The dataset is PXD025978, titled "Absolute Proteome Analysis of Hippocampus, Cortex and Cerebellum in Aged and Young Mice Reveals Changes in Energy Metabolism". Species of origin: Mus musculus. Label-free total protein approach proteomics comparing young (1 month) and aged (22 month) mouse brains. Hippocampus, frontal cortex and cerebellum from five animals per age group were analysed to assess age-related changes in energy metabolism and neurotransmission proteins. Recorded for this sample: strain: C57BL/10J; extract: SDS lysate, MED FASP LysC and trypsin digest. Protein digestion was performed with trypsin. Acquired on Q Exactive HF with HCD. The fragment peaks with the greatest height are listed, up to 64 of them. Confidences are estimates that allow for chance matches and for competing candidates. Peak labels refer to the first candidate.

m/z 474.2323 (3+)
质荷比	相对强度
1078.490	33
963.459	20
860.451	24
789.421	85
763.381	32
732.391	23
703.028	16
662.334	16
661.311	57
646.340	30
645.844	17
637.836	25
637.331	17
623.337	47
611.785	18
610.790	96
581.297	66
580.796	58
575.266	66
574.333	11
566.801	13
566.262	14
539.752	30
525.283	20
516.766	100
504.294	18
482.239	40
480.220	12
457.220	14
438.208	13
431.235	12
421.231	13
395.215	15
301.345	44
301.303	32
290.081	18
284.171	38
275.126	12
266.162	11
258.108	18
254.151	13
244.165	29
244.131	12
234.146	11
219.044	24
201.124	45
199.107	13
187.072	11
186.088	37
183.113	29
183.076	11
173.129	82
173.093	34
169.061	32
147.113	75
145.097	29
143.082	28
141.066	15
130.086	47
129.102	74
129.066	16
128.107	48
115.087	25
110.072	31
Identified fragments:
ion	m/z
y1	147.113
y2	244.165
y5	574.333
y7	732.391
y8	789.421
y8^2	395.215
y9	860.451
y10	963.459
y10^2	482.239
y11	1078.490
y11^2	539.752
y12^2	575.266
y13^2	610.790
y14^2	661.311
b2	201.124
y1-H2O	129.102
y1-NH3	130.086
y12-H2O^2	566.262
b2-H2O	183.113
b3-H2O	254.151
a2	173.129
AA-CO internal	115.087
AG internal	129.066
AA internal	143.082
TA-CO internal	145.097
TA internal	173.093
AD internal	187.072
DC internal	219.044
TAA internal	244.131
AAD internal	258.108
ADC internal	290.081
Proposed peptides:
* VTAADCAGASSRSPK (high)
Mods: none
Chemical formula: C56H97N19O22S
Intensity explained: 56%
Bond coverage: 11 of 14
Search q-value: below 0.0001
Protein: Proline rich 36 (Prr36, E9PV26)
Protein positions: 978-992
Organism: Mus musculus
Measured neutral mass: 1419.675 Da
Residues whose order the peaks leave open: A9-S10, S11-S13